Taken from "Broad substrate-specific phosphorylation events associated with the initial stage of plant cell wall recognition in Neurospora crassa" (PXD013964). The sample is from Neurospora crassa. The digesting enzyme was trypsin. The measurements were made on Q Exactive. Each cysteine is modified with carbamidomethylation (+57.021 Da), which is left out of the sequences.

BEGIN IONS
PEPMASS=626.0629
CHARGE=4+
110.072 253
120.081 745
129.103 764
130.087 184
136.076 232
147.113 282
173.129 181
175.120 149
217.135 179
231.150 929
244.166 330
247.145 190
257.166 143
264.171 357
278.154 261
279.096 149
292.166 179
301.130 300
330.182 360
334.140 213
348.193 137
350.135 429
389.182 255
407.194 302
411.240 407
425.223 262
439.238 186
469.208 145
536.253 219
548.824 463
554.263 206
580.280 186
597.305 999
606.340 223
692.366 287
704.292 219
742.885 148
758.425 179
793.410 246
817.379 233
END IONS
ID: KGEEEMLVTTGDDGVVRPWQVR (probable)
Intensity explained: 16%
Cleavages seen: 8 of 21
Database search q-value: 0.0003
Species: Neurospora crassa
Matched peaks: 175.120 -> y1 | 548.824 -> y9++ | 606.340 -> y10++ | 692.366 -> y12++ | 704.292 -> b6 | 742.885 -> y13++ | 793.410 -> y14++ | 817.379 -> b7